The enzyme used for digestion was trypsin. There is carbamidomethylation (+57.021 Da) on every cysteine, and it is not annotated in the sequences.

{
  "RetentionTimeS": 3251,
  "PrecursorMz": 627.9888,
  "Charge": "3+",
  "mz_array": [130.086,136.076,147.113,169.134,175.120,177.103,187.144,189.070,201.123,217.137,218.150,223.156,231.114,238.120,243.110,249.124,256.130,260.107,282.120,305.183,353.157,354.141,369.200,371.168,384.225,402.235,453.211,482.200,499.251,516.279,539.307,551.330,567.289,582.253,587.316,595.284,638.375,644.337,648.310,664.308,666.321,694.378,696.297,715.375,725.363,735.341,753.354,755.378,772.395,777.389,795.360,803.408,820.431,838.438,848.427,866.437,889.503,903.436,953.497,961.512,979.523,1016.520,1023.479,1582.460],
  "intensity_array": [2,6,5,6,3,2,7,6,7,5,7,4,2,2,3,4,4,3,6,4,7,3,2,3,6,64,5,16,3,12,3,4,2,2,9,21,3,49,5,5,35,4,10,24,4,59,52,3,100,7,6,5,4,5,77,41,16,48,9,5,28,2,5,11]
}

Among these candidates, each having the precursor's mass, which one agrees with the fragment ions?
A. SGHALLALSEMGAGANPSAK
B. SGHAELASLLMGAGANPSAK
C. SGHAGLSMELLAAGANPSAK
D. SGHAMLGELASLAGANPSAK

B. Matching b and y ions: 13 for A, 19 for B, 11 for C and 10 for D.

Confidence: confident
Peaks accounted for: y1-17 at 130.086 | y1 at 147.113 | int MG at 189.070 | y2-17 at 201.123 | y2 at 218.150 | int PSA-18 at 238.120 | int GAN at 243.110 | int PSA at 256.130 | int MGA at 260.107 | b3 at 282.120 | y3 at 305.183 | b4 at 353.157 | y4-18 at 384.225 | y4 at 402.235 | b5 at 482.200 | y5-17 at 499.251 | y5 at 516.279 | a6 at 567.289 | y6 at 587.316 | b6 at 595.284 | y7 at 644.337 | b7-18 at 648.310 | b7 at 666.321 | y8 at 715.375 | a8 at 725.363 | b8-18 at 735.341 | b8 at 753.354 | y9 at 772.395 | a9 at 838.438 | b9-18 at 848.427 | b9 at 866.437 | y10 at 903.436 | b10-18 at 961.512 | b10 at 979.523 | y11 at 1016.520